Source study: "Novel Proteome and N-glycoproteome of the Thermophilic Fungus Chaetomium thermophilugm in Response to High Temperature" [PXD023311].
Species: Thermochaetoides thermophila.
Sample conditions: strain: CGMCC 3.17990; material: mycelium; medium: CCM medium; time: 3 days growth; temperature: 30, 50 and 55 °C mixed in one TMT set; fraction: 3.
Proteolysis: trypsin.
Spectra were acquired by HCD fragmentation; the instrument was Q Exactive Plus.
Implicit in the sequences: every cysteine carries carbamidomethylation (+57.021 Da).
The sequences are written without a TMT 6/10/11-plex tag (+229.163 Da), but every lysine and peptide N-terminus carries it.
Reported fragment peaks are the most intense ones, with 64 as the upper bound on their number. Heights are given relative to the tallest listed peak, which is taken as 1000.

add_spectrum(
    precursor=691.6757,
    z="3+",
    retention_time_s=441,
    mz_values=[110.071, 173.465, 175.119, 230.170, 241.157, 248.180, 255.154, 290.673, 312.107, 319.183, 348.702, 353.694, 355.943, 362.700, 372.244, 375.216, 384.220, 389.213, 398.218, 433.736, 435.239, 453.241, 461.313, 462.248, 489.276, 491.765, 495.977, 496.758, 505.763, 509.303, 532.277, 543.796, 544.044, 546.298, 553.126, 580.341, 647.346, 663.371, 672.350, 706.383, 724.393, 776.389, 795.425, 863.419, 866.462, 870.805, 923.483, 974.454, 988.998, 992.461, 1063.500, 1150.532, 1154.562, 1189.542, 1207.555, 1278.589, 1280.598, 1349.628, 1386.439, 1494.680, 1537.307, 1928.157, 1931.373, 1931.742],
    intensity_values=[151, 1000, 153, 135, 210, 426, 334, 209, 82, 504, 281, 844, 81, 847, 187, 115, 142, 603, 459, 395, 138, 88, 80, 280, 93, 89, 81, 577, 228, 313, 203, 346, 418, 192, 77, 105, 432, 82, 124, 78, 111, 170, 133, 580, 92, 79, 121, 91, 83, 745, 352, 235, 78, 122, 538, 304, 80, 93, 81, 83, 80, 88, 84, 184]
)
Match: AAHAGSAAGSAESETGSVQR
Confidence: 99%
Mods: only the fixed ones
Molecular formula: C80[13C]4H138N27[15N]O33
Error: -1.6 ppm
Intensity explained: 70%
Bonds covered: 16 of 19
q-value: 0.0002
Species: Chaetomium thermophilum
Precursor neutral mass: 2072.005 Da
Peaks accounted for:
m/z 110.071: H immonium
m/z 175.119: y1
m/z 230.170: tag ion
m/z 255.154: b3 2+
m/z 290.673: b4 2+
m/z 319.183: b5 2+
m/z 353.694: b6-H2O 2+
m/z 362.700: b6 2+
m/z 372.244: b2
m/z 389.213: b7-H2O 2+
m/z 398.218: b7 2+
m/z 433.736: b8 2+
m/z 453.241: b9-H2O 2+
m/z 462.248: b9 2+
m/z 489.276: y4
m/z 496.758: b10-H2O 2+
m/z 505.763: b10 2+
m/z 509.303: b3
m/z 532.277: b11-H2O 2+
m/z 546.298: y5
m/z 580.341: b4
m/z 647.346: y6
m/z 706.383: b6-H2O
m/z 724.393: b6
m/z 776.389: y7
m/z 795.425: b7
m/z 863.419: y8
m/z 866.462: b8
m/z 923.483: b9
m/z 974.454: y9-H2O
m/z 992.461: y9
m/z 1063.500: y10
m/z 1150.532: y11
m/z 1189.542: y12-H2O
m/z 1207.555: y12
m/z 1278.589: y13
m/z 1349.628: y14